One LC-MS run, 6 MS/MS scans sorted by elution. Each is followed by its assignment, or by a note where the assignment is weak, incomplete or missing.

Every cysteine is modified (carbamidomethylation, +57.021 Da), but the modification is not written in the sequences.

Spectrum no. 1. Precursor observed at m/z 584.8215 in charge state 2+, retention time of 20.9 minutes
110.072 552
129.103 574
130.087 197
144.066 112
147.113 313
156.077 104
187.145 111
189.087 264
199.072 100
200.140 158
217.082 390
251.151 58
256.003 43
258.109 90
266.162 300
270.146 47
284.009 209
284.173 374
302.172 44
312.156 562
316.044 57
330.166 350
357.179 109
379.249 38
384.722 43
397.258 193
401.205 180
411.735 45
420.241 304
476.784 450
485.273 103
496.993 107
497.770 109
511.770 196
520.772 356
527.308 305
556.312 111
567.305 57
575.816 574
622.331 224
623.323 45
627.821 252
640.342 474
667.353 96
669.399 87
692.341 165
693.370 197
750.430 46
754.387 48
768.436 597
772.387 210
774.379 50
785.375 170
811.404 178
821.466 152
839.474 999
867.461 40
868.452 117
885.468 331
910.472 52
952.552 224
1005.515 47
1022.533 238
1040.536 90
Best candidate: DTIAKNELHK (99%)
Annotation: 110.072 -> Imm-H, 129.103 -> y1-H2O, 130.087 -> y1-NH3, 147.113 -> y1, 189.087 -> a2, 199.072 -> b2-H2O, 200.140 -> int. AK, 217.082 -> b2, 251.151 -> int. LH, 266.162 -> y2-H2O, 284.173 -> y2, 302.172 -> a3, 312.156 -> b3-H2O, 330.166 -> b3, 357.179 -> int. NEL, 379.249 -> y3-H2O, 384.722 -> y6 2+, 397.258 -> y3, 401.205 -> b4, 420.241 -> y7 2+, 476.784 -> y8 2+, 485.273 -> int. KNEL, 511.770 -> b9 2+, 527.308 -> y9 2+, 575.816 -> prec-H2O 2+, 622.331 -> y5-H2O, 623.323 -> y5-NH3, 640.342 -> y5, 750.430 -> y6-H2O, 768.436 -> y6, 772.387 -> b7, 821.466 -> y7-H2O, 839.474 -> y7, 867.461 -> b8-H2O, 868.452 -> b8-NH3, 885.468 -> b8, 952.552 -> y8, 1022.533 -> b9

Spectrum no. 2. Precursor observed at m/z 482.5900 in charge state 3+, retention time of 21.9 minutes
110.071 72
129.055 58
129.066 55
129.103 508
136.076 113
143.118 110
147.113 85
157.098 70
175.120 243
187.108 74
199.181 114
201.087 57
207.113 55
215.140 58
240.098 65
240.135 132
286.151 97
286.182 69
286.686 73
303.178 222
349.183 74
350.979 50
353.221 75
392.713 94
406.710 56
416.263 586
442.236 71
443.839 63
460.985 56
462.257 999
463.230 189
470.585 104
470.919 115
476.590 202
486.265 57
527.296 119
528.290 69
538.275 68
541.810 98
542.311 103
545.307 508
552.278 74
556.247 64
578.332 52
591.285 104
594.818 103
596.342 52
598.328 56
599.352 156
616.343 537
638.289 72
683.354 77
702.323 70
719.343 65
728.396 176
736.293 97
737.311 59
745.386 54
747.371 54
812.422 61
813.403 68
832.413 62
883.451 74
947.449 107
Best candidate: Q(deam)KLKDSEAELQR (75%); else QKLKDSEAELQR via the M+1 peak (15%)
The extra dalton could be deamidation or an isotope peak.
Annotation under the best match: 175.120 -> y1, 201.087 -> int. EA, 240.135 -> b2-H2O, 286.151 -> y2-NH3, 303.178 -> y2, 353.221 -> b3-H2O, 406.710 -> b7-H2O 2+, 416.263 -> y3, 476.590 -> prec-H2O 3+, 527.296 -> y4-H2O, 538.275 -> y9 2+, 545.307 -> y4, 594.818 -> y10 2+, 596.342 -> b5-H2O, 598.328 -> y5-H2O, 616.343 -> y5, 745.386 -> y6, 812.422 -> b7-H2O, 813.403 -> b7-NH3, 832.413 -> y7, 883.451 -> b8-H2O, 947.449 -> y8

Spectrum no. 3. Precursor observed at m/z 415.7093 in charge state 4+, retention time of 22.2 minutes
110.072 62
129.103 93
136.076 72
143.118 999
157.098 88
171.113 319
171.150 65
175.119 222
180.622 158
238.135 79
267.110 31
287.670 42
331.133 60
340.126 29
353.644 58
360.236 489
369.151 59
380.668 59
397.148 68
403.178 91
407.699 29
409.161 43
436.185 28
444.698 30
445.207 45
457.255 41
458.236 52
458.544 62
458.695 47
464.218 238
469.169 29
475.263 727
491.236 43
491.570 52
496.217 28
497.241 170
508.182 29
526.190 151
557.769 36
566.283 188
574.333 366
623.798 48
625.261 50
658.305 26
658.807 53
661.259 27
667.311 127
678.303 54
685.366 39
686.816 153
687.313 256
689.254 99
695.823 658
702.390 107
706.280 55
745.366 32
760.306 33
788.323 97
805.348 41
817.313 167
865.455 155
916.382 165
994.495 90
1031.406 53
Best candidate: AVVGSDHEYQVN(deam)GKR (99%)
Annotation: 110.072 -> Imm-H, 129.103 -> int. VG-CO, 136.076 -> Imm-Y, 143.118 -> a2, 157.098 -> int. VG, 171.113 -> b2, 175.119 -> y1, 180.622 -> y3 2+, 238.135 -> y4 2+, 267.110 -> int. HE, 287.670 -> y5 2+, 340.126 -> int. SDH, 360.236 -> y3, 397.148 -> int. GSDH, 445.207 -> y11 3+, 457.255 -> y4-H2O, 458.236 -> y4-NH3, 464.218 -> y12 3+, 469.169 -> int. SDHE, 475.263 -> y4, 497.241 -> y13 3+, 557.769 -> y9-NH3 2+, 566.283 -> y9 2+, 574.333 -> y5, 623.798 -> y10 2+, 658.305 -> y11-H2O 2+, 667.311 -> y11 2+, 685.366 -> y6-NH3, 686.816 -> y12-H2O 2+, 687.313 -> y12-NH3 2+, 695.823 -> y12 2+, 702.390 -> y6, 865.455 -> y7, 994.495 -> y8

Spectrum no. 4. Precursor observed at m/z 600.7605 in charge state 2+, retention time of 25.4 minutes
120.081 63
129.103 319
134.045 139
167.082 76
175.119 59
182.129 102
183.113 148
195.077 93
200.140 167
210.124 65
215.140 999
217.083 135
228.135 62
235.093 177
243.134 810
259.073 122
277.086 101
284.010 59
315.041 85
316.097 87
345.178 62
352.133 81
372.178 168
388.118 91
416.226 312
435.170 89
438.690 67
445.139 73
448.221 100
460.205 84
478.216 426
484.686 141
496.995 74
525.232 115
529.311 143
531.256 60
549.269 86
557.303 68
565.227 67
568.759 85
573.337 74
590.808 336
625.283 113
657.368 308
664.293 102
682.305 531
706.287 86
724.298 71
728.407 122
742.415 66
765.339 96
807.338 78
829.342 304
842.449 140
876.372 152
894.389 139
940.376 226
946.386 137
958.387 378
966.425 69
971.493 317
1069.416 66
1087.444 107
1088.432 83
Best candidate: LEEM(ox)GFKDTD (99%)
Annotation: 120.081 -> Imm-F, 134.045 -> y1, 215.140 -> a2, 217.083 -> y2-H2O, 235.093 -> y2, 243.134 -> b2, 277.086 -> int. EM(ox), 345.178 -> int. KDT, 352.133 -> int. M(ox)GF, 372.178 -> b3, 448.221 -> int. GFKD, 460.205 -> y4-H2O, 478.216 -> y4, 525.232 -> b9-H2O 2+, 568.759 -> prec-CH4SO 2+, 625.283 -> y5, 664.293 -> y6-H2O, 682.305 -> y6, 765.339 -> y7-CH4SO, 829.342 -> y7, 894.389 -> y8-CH4SO, 940.376 -> y8-H2O, 958.387 -> y8, 966.425 -> b8, 1069.416 -> y9-H2O

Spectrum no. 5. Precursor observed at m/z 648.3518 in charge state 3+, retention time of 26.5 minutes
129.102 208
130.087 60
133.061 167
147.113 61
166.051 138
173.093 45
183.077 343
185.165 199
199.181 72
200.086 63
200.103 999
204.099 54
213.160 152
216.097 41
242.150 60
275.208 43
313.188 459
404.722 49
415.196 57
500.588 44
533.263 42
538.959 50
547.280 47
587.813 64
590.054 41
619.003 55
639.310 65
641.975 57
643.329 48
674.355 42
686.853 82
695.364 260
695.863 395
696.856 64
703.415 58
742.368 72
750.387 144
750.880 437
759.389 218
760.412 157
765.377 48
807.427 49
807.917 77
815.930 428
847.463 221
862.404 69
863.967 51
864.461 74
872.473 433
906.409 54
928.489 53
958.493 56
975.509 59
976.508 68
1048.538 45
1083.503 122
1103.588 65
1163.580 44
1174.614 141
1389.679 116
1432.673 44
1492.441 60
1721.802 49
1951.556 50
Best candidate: AQLLQSQAQQSGAQQTKK (99%)
Annotation: 129.102 -> y1-H2O, 130.087 -> y1-NH3, 147.113 -> y1, 183.077 -> b2-NH3, 200.103 -> b2, 216.097 -> int. QS, 242.150 -> int. QL, 275.208 -> y2, 313.188 -> b3, 415.196 -> int. QSQA, 587.813 -> y11 2+, 643.329 -> y12-NH3 2+, 686.853 -> y13-NH3 2+, 695.364 -> y13 2+, 695.863 -> y13 2+ isotope, 703.415 -> y6, 750.387 -> y14-H2O 2+, 750.880 -> y14-NH3 2+, 759.389 -> y14 2+, 807.427 -> y15-NH3 2+, 815.930 -> y15 2+, 847.463 -> y8, 863.967 -> y16-NH3 2+, 864.461 -> y16-NH3 2+ isotope, 872.473 -> y16 2+, 958.493 -> y9-NH3, 1103.588 -> y10, 1174.614 -> y11

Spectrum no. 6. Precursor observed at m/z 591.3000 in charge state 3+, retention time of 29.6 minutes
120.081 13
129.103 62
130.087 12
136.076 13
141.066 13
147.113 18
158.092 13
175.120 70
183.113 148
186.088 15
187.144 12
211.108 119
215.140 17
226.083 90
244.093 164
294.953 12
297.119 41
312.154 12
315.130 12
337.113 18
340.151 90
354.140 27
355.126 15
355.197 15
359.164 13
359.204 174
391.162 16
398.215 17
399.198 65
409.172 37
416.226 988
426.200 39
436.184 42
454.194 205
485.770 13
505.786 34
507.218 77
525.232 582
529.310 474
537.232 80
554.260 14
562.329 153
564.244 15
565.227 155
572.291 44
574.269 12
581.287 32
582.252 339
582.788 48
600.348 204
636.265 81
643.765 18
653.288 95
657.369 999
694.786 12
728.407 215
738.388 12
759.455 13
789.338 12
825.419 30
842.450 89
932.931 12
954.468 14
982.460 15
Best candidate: (carb)-DISSKQVENAGAIGPSR (90%)
Annotation: 158.092 -> y1-NH3, 175.120 -> y1, 186.088 -> int. NA, 226.083 -> int. EN-H2O, 244.093 -> int. EN, 297.119 -> int. ENA-H2O, 315.130 -> int. ENA, 355.197 -> int. IGPS, 359.204 -> y3, 398.215 -> y4-H2O, 399.198 -> y4-NH3, 416.226 -> y4, 529.310 -> y5, 600.348 -> y6, 657.369 -> y7, 728.407 -> y8, 825.419 -> y9-NH3, 842.450 -> y9, 954.468 -> y10-NH3

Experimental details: Source organism: Homo sapiens. Fragmentation: HCD.